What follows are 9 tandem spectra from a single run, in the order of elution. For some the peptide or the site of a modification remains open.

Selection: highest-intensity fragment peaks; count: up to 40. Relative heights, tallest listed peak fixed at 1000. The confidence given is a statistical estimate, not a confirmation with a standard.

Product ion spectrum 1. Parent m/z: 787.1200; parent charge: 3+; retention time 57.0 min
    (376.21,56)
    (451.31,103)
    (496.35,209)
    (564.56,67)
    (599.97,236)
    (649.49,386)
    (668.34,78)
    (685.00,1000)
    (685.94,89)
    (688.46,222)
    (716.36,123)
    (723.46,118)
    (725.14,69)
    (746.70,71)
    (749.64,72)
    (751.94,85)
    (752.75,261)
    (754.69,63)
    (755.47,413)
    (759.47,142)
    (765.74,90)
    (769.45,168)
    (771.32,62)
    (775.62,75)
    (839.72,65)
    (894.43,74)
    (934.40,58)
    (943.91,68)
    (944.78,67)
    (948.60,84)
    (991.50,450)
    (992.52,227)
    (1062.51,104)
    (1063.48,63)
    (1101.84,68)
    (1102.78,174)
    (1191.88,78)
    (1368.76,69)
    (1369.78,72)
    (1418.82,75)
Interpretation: (+304.21)-VRPGSALAAAVAPPEPAEPVR
Probability: 0.90
Competing matches: n/a
Mass error: +1.6 ppm
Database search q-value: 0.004
Taxon: Homo sapiens
Explained peaks: {"376.21": "a1", "496.35": "y9^2", "564.56": "b9^2", "599.97": "b10^2", "649.49": "b11^2", "668.34": "y6", "685.00": "b12^2", "894.43": "y8", "991.50": "y9", "992.52": "y9 13C", "1062.51": "y10", "1063.48": "y10 13C", "1368.76": "b12", "1369.78": "b12 13C"}

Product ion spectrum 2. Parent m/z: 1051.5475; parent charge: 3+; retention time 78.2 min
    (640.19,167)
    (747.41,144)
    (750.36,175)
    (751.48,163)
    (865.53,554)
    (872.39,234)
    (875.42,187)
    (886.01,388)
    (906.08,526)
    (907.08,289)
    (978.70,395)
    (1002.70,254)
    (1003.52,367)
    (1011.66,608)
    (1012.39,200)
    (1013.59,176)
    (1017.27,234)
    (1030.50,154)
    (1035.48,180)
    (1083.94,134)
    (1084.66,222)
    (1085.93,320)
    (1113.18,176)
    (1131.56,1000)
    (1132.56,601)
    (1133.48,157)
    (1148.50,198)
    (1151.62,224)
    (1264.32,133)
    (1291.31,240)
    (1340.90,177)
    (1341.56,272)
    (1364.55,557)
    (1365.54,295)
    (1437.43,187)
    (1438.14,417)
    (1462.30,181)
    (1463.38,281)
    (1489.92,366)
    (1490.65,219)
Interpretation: (+304.21)-VTELQQQPLC(+57.02)TSVN(+0.98)TIYDNAVQGLR
Probability: 0.80
Competing matches: n/a
Explained peaks: {"747.41": "b4", "872.39": "y8", "875.42": "b5", "886.01": "b13-18^2", "906.08": "y16^2", "1003.52": "b6", "1011.66": "y18^2", "1035.48": "y9", "1131.56": "b7", "1132.56": "b7 13C", "1148.50": "y10", "1291.31": "b20^2", "1340.90": "b21^2", "1341.56": "b9", "1364.55": "y12", "1365.54": "y12 13C", "1489.92": "b24^2"}

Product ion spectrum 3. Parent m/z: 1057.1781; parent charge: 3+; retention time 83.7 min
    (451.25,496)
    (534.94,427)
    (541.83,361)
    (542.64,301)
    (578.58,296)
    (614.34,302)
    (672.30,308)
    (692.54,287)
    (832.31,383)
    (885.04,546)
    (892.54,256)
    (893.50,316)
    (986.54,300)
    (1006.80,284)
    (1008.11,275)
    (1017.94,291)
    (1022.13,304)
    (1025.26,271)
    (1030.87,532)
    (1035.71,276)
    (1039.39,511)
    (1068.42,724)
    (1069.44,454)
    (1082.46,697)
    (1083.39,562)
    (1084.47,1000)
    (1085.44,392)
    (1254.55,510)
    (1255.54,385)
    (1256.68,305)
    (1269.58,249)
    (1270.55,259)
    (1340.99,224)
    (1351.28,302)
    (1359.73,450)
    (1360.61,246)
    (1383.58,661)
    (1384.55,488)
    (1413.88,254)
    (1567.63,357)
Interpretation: (+304.21)-GFYPSDISVEWESNGQPEN(+0.98)NYK(+304.21)
Probability: 0.35
Competing matches: (+304.21)-GFYPSDISVEWESN(+0.98)GQPENNYK(+304.21), 0.20; (+304.21)-GFYPSDISVEWESNGQPENN(+0.98)YK(+304.21), 0.20; (+304.21)-GFYPSDISVEWESNGQ(+0.98)PENNYK(+304.21), 0.10
The site of the modification is ambiguous.
Taxon: Homo sapiens
Explained peaks for the first candidate: {"451.25": "y1", "614.34": "y2", "672.30": "b3", "892.54": "b13-18^2", "1069.44": "y6", "1084.47": "b7", "1085.44": "b7 13C", "1254.55": "y8", "1255.54": "y8 13C", "1269.58": "b20-18^2", "1270.55": "b9", "1351.28": "b21-18^2"}

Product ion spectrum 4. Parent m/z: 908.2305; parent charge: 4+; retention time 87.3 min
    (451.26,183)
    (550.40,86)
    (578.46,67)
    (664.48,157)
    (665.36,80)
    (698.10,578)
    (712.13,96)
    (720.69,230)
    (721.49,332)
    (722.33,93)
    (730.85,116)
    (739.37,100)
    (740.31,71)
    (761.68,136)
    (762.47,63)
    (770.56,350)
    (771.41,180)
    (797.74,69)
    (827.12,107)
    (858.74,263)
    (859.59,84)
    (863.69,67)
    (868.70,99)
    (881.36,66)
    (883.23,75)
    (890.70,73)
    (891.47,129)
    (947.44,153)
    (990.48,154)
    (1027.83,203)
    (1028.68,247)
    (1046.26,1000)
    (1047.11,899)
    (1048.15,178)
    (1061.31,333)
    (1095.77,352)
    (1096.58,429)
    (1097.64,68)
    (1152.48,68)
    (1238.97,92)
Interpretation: (+304.21)-YASIC(+57.02)QQN(+0.98)GIVPIVEPEILPDGDHDLK(+304.21)
Probability: 0.80
Competing matches: (+304.21)-YASIC(+57.02)Q(+0.98)QNGIVPIVEPEILPDGDHDLK(+304.21), 0.05
The site of the modification is ambiguous.
Explained peaks for the first candidate: {"451.26": "y1", "578.46": "b7^2", "664.48": "b9^2", "698.10": "y16^3", "730.85": "y17^3", "739.37": "b4", "770.56": "b11^2", "827.12": "y12^2", "868.70": "y21^3", "881.36": "b5-18", "891.47": "y13^2", "1046.26": "y16^2", "1095.77": "y17^2", "1152.48": "y18^2"}

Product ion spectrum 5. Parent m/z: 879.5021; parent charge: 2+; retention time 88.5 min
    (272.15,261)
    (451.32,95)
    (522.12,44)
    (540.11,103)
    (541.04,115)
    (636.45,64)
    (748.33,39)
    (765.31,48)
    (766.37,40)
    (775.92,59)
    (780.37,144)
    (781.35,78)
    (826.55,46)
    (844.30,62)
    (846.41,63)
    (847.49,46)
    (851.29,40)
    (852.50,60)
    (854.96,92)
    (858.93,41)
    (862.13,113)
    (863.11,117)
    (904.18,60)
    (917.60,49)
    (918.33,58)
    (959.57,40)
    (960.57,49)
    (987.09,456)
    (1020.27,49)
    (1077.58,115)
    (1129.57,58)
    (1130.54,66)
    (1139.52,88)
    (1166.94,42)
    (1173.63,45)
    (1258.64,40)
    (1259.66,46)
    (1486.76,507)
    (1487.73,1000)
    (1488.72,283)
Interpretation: (+304.21)-LGLEELGIELDPR
Probability: 0.55
Competing matches: n/a
Explained peaks: {"272.15": "y2", "846.41": "b5", "959.57": "b6", "1129.57": "b8", "1258.64": "b9", "1486.76": "b11"}

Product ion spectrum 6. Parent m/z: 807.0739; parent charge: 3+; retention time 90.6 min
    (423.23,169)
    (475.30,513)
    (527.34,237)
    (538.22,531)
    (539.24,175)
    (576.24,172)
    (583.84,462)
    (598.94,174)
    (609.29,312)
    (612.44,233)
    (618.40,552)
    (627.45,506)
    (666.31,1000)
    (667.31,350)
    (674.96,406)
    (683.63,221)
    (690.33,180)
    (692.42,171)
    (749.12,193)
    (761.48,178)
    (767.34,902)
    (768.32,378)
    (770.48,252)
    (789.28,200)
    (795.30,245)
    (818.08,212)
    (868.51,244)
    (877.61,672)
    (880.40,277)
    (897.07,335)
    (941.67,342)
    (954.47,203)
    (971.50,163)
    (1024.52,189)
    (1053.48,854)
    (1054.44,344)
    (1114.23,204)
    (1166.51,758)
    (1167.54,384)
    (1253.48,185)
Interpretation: (+304.21)-GITNLC(+47.98)VIGGDGSLTGADTFR
Probability: 0.85
Competing matches: n/a
Mass error: -0.9 ppm
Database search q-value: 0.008
Taxon: Homo sapiens
Explained peaks: {"423.23": "y3", "475.30": "b2", "527.34": "b7^2", "538.22": "y4", "539.24": "y4 13C", "576.24": "b3", "598.94": "y12^2", "609.29": "y5", "612.44": "b9^2", "627.45": "y13^2", "666.31": "y6", "667.31": "y6 13C", "683.63": "y14^2", "690.33": "b4", "761.48": "b13-18^2", "767.34": "y7", "768.32": "y7 13C", "770.48": "b13^2", "818.08": "b14-18^2", "868.51": "b15-18^2", "877.61": "b15^2", "880.40": "y8", "897.07": "b16-18^2", "941.67": "b17^2", "954.47": "b6", "1024.52": "y10", "1053.48": "b7", "1054.44": "b7 13C", "1114.23": "b20-18^2", "1166.51": "b8", "1167.54": "b8 13C", "1253.48": "y13"}

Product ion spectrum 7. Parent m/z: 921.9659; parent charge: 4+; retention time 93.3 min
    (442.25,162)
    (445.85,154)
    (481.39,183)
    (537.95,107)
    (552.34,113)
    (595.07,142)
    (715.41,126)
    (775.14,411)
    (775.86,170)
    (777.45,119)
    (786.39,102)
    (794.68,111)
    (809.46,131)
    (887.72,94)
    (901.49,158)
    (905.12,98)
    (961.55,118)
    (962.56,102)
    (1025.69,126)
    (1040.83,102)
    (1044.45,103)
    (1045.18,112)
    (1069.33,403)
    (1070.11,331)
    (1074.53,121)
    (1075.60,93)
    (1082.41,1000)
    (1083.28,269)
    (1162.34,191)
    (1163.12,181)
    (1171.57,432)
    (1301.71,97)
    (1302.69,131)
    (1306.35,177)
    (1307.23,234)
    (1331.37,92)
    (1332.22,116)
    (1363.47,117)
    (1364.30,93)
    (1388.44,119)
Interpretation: (+304.21)-ETGANLAIC(+57.02)QWGFDDEANHLLLQN(+0.98)NLPAVR
Probability: 0.35
Competing matches: (+304.21)-ETGANLAIC(+57.02)QWGFDDEANHLLLQNN(+0.98)LPAVR, 0.35; (+304.21)-ETGANLAIC(+57.02)QWGFDDEANHLLLQ(+0.98)NNLPAVR, 0.10; (+304.21)-ETGANLAIC(+57.02)QWGFDDEAN(+0.98)HLLLQNNLPAVR, 0.05
The site of the modification is ambiguous.
Taxon: Homo sapiens
Explained peaks for the first candidate: {"442.25": "y4", "775.14": "y20^3 or b11^2", "777.45": "b5", "961.55": "b7", "1025.69": "y9", "1040.83": "y18^2", "1069.33": "y19^2", "1074.53": "b8", "1075.60": "b8 13C", "1162.34": "y20^2", "1306.35": "y22^2"}

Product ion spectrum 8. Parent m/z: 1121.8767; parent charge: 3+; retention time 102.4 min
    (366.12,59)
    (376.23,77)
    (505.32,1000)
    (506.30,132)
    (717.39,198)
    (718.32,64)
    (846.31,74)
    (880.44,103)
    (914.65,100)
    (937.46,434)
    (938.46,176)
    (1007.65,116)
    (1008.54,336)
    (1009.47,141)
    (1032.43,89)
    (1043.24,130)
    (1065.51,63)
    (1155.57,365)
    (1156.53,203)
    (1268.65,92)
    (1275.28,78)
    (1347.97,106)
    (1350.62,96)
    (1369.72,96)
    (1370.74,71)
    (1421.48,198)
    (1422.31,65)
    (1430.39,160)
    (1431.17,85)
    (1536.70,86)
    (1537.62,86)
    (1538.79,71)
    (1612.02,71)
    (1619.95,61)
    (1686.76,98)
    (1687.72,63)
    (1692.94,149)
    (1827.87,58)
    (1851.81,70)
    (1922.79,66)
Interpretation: (+304.21)-AEPPQC(+47.98)TSLAWSADGQTLFAGYTDNLVR
Probability: 0.35
Competing matches: n/a
Explained peaks: {"376.23": "b1", "505.32": "b2", "506.30": "b2 13C", "717.39": "y6", "718.32": "y6 13C", "880.44": "y7", "914.65": "y17^2", "937.46": "y8", "938.46": "y8 13C", "1007.65": "y18^2", "1008.54": "y9", "1009.47": "y9 13C", "1043.24": "y19^2", "1155.57": "y10", "1156.53": "y10 13C", "1268.65": "y11", "1350.62": "b10", "1369.72": "y12", "1370.74": "y12 13C", "1421.48": "y26-18^2 or y26-17^2", "1430.39": "y26^2", "1536.70": "b11", "1537.62": "b11 13C", "1827.87": "y17"}

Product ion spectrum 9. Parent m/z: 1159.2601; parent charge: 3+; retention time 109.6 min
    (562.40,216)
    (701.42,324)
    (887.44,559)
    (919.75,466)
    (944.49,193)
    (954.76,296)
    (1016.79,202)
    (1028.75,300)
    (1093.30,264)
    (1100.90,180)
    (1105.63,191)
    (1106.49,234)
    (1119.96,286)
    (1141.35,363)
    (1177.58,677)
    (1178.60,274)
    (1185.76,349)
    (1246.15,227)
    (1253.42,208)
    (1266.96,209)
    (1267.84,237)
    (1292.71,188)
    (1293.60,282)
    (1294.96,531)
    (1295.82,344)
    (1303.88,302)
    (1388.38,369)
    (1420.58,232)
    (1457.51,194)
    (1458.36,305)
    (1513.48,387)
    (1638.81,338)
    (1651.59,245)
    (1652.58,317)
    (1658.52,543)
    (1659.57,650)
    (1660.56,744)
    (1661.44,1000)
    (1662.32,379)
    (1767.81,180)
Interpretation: (+304.21)-EQPLDEEMK(+304.21)EAFQN(+0.98)AYLELGGLGER
Probability: 0.90
Competing matches: n/a
Mass error: +3.2 ppm
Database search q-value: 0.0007
Taxon: Homo sapiens
Explained peaks: {"562.40": "b2", "701.42": "y7", "887.44": "b5", "919.75": "b10^2", "1028.75": "b12^2", "1100.90": "y17^2", "1106.49": "y10", "1177.58": "y11", "1178.60": "y11 13C", "1185.76": "b15^2", "1266.96": "b16^2", "1292.71": "y12", "1294.96": "y20^2", "1388.38": "b18^2", "1420.58": "y13", "1457.51": "y23^2", "1638.81": "y15", "1651.59": "b24^2", "1767.81": "y16"}

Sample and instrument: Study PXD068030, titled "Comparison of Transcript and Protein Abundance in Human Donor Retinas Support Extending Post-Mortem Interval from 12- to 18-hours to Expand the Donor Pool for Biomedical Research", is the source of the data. Organism: Homo sapiens. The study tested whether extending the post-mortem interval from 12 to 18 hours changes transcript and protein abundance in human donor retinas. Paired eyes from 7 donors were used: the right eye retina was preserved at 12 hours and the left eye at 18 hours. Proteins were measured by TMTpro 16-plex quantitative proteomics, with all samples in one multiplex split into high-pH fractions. Conditions of this sample: material: retina (macular punch inferior to fovea); mixed in multiplex: post-mortem interval 12 h and 18 h, 7 donors; fraction: high pH fraction 25% acetonitrile. The proteins had been digested by trypsin. Mass spectrometer Orbitrap Eclipse, fragmentation CID. Fragments were measured at unit resolution, so match them within 0.5 m/z.